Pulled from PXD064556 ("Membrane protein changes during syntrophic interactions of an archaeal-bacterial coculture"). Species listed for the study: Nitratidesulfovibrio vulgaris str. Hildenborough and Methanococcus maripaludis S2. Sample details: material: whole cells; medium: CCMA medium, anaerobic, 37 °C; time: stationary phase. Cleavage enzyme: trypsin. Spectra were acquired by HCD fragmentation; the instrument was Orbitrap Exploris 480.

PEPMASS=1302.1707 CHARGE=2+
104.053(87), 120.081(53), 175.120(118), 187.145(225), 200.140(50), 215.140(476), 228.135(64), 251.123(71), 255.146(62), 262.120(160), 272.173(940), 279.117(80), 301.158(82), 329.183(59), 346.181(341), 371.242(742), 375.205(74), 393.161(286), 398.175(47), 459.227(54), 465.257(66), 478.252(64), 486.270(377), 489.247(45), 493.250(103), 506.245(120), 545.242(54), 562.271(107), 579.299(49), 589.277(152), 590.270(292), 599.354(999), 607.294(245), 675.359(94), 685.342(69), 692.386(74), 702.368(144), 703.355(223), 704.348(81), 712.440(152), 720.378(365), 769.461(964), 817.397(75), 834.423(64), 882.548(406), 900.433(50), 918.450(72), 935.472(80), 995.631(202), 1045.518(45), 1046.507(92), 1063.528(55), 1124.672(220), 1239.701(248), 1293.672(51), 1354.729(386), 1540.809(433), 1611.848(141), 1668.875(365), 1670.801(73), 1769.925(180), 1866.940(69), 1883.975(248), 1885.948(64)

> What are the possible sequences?
TLMFNINTGAWDDELLGILDVPR [99%]

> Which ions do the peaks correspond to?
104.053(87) Imm-M, 120.081(53) Imm-F, 175.120(118) y(1), 187.145(225) a(2), 200.140(50) internal NI-CO, 215.140(476) b(2), 228.135(64) internal NI, 251.123(71) internal MF-CO, 255.146(62) y(2)-NH3, 262.120(160) internal FN, 272.173(940) y(2), 279.117(80) internal MF, 301.158(82) unknown, 329.183(59) internal INT, 346.181(341) b(3), 371.242(742) y(3), 375.205(74) internal FNI, 393.161(286) internal MFN, 398.175(47) unknown, 459.227(54) unknown, 465.257(66) a(4), 478.252(64) unknown, 486.270(377) y(4), 489.247(45) internal FNIN, 493.250(103) b(4), 506.245(120) internal LMFN, 545.242(54) unknown, 562.271(107) unknown, 579.299(49) a(5), 589.277(152) unknown, 590.270(292) b(5)-NH3, 599.354(999) y(5), 607.294(245) b(5), 675.359(94) unknown, 685.342(69) unknown, 692.386(74) a(6), 702.368(144) b(6)-H2O, 703.355(223) b(6)-NH3, 704.348(81) unknown, 712.440(152) y(6), 720.378(365) b(6), 769.461(964) y(7), 817.397(75) b(7)-NH3, 834.423(64) b(7), 882.548(406) y(8), 900.433(50) unknown, 918.450(72) b(8)-NH3, 935.472(80) b(8), 995.631(202) y(9), 1045.518(45) b(10)-H2O, 1046.507(92) b(10)-NH3, 1063.528(55) b(10), 1124.672(220) y(10), 1239.701(248) y(11), 1293.672(51) unknown, 1354.729(386) y(12), 1540.809(433) y(13), 1611.848(141) y(14), 1668.875(365) y(15), 1670.801(73) unknown, 1769.925(180) y(16), 1866.940(69) y(17)-NH3, 1883.975(248) y(17), 1885.948(64) unknown

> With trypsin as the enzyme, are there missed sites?
Count: 0.

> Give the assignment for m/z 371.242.
mz=371.242; ion=y(3); description=the last 3 residues (VPR), charge 1+

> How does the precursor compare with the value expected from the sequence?
A theoretical m/z of 1302.1623 puts the error at +6.4 ppm.